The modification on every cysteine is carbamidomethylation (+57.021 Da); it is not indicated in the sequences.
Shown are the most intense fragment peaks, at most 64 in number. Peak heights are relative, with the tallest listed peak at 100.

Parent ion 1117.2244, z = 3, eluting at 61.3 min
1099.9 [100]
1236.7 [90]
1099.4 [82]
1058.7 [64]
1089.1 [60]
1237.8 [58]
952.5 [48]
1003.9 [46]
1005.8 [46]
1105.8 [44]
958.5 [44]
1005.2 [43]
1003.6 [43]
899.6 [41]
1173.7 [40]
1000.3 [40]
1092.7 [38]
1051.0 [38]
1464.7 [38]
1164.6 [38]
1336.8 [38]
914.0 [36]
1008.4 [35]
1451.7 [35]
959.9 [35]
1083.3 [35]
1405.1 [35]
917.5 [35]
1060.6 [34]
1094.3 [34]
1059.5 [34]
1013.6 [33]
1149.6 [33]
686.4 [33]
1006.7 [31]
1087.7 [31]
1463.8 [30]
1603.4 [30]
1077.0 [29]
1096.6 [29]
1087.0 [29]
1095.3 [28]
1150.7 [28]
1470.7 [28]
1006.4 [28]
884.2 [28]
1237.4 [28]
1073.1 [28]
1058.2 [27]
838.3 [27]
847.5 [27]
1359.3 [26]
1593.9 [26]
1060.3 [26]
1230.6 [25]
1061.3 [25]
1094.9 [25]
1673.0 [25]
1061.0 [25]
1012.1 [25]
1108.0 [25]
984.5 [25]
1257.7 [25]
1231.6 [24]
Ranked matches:
#1 GKLEASPSFSLLNAQQSQQVSGSPSWWSQSK | 0.90
Theoretical neutral mass: 3348.6375 Da; Error: +4.1 ppm; Neutral mass: 3348.651 Da
Peak identities: 1005.8 y8, 1092.7 y9 +S, 1149.6 y10 +G, 1236.7 y11 +S, 1463.8 y13 +QV, 1003.9 y18++, 1060.6 y19++ +N, 917.5 b9, 1230.6 b12 +SLL, 1008.4 b19++, 1451.7 b27++, 1150.7 y10 isotope, 1231.6 b12 isotope

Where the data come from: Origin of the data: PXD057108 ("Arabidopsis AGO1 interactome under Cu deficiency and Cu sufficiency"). Sample origin: Arabidopsis thaliana. Digestion of the proteins employed trypsin. Fragmentation was carried out by CID, with Orbitrap Fusion as the instrument. Fragment tolerance: 0.5 m/z.